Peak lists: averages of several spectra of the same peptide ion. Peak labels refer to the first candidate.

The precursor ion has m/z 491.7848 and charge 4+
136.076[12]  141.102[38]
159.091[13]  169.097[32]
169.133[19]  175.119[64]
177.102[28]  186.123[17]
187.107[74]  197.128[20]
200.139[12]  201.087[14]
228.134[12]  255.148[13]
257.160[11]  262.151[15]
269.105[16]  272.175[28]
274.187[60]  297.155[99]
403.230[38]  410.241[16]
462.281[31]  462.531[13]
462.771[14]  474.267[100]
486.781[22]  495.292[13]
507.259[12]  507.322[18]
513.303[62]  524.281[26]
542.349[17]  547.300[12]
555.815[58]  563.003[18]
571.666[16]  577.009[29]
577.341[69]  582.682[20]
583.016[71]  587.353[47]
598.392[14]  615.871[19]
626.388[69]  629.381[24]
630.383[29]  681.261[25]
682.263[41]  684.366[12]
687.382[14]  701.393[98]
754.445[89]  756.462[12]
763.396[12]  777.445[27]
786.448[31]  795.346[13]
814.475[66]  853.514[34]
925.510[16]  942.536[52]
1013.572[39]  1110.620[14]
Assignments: 175.119 = y(1) +R; 274.187 = y(2) +V; 403.230 = y(3) +E; 474.267 = y(4) +A; 587.353 = y(5) +I; 701.393 = y(6) +N; 814.475 = y(7) +I; 513.303 = b(5); 626.388 = b(6) +I; 754.445 = b(8) +AG; 853.514 = b(9) +V; 684.366 = y(6)-NH3; 925.510 = y(8)-H2O; 547.300 = y(10)-H2O²⁺; 495.292 = b(5)-H2O; 598.392 = a(6); 228.134 = internal-AGV
Proposed peptides:
* KVVADIAGVPAQ(deam)INIAEVR, 80%
* KVVADIAGVPAQIN(deam)IAEVR, 20%
Protein: Small ribosomal subunit protein uS3 (rpsC, P0A7V3) | Position in protein: 89-107 | Protein's organism: Escherichia coli

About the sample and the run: Source species: Escherichia coli. MS2 fragmentation method: HCD.